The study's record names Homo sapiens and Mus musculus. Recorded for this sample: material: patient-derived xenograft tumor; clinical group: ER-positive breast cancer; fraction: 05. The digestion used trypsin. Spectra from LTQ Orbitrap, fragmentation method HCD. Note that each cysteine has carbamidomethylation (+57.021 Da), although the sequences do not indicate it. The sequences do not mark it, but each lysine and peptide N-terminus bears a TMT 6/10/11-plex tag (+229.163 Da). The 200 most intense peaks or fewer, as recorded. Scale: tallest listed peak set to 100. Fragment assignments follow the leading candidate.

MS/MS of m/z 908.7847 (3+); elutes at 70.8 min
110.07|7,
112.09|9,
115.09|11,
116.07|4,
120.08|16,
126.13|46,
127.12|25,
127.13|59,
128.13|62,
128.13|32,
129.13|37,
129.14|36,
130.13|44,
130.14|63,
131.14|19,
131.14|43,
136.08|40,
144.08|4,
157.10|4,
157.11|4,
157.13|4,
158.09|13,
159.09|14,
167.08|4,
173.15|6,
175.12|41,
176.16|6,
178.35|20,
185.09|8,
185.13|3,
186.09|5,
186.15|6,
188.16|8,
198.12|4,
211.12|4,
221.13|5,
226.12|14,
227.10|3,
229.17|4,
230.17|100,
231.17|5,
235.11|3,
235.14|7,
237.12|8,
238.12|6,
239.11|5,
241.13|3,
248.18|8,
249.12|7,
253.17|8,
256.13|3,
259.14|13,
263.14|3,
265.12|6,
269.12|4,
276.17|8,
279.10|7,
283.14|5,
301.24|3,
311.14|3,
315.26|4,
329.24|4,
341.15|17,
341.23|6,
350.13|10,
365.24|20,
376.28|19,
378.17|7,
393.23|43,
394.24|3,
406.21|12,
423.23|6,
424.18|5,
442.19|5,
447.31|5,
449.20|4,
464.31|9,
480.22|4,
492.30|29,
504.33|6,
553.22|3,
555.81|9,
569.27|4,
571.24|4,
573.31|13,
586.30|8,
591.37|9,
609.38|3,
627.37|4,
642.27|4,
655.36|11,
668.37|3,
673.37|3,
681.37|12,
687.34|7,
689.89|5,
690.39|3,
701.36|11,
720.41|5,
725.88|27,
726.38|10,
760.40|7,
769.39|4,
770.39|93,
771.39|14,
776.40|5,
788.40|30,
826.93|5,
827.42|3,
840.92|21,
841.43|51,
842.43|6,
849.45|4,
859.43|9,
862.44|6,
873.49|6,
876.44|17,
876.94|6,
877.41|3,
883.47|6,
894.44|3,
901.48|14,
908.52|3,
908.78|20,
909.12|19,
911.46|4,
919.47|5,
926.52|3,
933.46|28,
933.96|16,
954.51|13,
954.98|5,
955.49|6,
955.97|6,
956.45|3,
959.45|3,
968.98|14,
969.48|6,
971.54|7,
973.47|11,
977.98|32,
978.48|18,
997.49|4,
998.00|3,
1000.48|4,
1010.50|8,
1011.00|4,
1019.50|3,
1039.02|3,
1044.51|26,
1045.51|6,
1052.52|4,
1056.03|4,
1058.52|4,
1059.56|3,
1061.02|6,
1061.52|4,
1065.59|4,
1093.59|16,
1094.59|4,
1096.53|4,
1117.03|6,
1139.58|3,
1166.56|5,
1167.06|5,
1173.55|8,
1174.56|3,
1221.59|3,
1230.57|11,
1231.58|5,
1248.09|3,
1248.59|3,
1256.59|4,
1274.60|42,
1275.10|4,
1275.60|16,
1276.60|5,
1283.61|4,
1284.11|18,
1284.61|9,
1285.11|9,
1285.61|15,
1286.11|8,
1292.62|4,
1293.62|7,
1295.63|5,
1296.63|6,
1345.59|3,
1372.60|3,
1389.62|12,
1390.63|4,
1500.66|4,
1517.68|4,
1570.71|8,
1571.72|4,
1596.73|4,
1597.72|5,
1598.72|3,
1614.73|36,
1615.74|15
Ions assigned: 230.17 = tag ion, 770.39 = b4, 130.14 = reporter, 128.13 = reporter, 127.13 = reporter, 841.43 = b5, 126.13 = reporter, 130.13 = reporter, 393.23 = b1, 131.14 = reporter, 1274.60 = y11, 175.12 = y1, 136.08 = imm. Y, 129.13 = reporter, 1614.73 = y14, 129.14 = reporter, 128.13 = reporter, 977.98 = y17(2+), 788.40 = y6, 492.30 = b2, 933.46 = b14(2+), 725.88 = b10(2+), 1044.51 = y9, 127.12 = reporter, 840.92 = b12(2+), 365.24 = a1, 908.78 = prec(3+), 131.14 = reporter, 909.12 = prec(3+) M+1, 978.48 = y17(2+) M+1, 876.44 = b13(2+), 341.15 = int PQD, 1275.60 = y11 M+1, 120.08 = imm. F, 1093.59 = b7-NH3, 933.96 = b14(2+) M+1, 1615.74 = y14 M+1, 771.39 = b4 M+1, 226.12 = int PQ, 968.98 = b15(2+), 259.14 = y2-NH3, 954.51 = b6, 158.09 = y1-NH3, 1389.62 = y12, 406.21 = y3-NH3, 655.36 = b3, 973.47 = y8, 726.38 = b10(2+) M+1, 350.13 = int YDA, 112.09 = imm. R-NH3, 555.81 = b7(2+), 859.43 = y7, 464.31 = a2, 276.17 = y2, 586.30 = y4, 1173.55 = y10, 237.12 = int TY-CO, 1010.50 = b16-H2O(2+), 378.17 = int VYD, 235.14 = int VY-CO, 249.12 = int FT, 687.34 = y5, 279.10 = int YD, 876.94 = b13(2+) M+1, 341.23 = int ALR, 1045.51 = y9 M+1, 423.23 = y3, 265.12 = int TY, 842.43 = b5 M+1, 969.48 = b15(2+) M+1, 1061.02 = b17-H2O(2+), 1117.03 = y19(2+), 221.13 = int FT-CO, 1597.72 = y14-NH3, 1167.06 = y20(2+) M+1, 186.09 = int AN, 231.17 = tag ion M+1, 442.19 = int PQDT, 283.14 = int YF-CO, 776.40 = b11(2+), 1166.56 = y20(2+), 1276.60 = y11 M+2, 157.13 = int AL-CO, 1596.73 = y14-H2O, 1094.59 = b7-NH3 M+1, 571.24 = int PQDTE, 1011.00 = b16-H2O(2+) M+1, 157.11 = y1-H2O, 627.37 = a3, 449.20 = int VYDA, 569.27 = y4-NH3, 1061.52 = b17-H2O(2+) M+1, 1390.63 = y12 M+1, 1517.68 = y13, 198.12 = int PQ-CO, 642.27 = int PQDTEA, 1256.59 = y11-H2O, 1500.66 = y13-NH3, 1019.50 = b16(2+), 1372.60 = y12-NH3, 263.14 = int VY, 668.37 = b9(2+), 877.41 = y15-NH3(2+), 311.14 = int YF, 1174.56 = y10 M+1, 926.52 = a6, 394.24 = b1 M+1, 956.45 = y8-NH3, 1598.72 = y14-NH3 M+1, 185.13 = int AL
Call: YVYDALRPQDTEANATTYFTR
ID confidence: 99%
Elemental formula: C119[13C]4H183N30[15N]O39; Monoisotopic mass: 2723.3394 Da; Precursor mass error: -2.6 ppm; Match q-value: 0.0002; Measured neutral mass: 2723.332 Da; Residues whose order the peaks leave open: none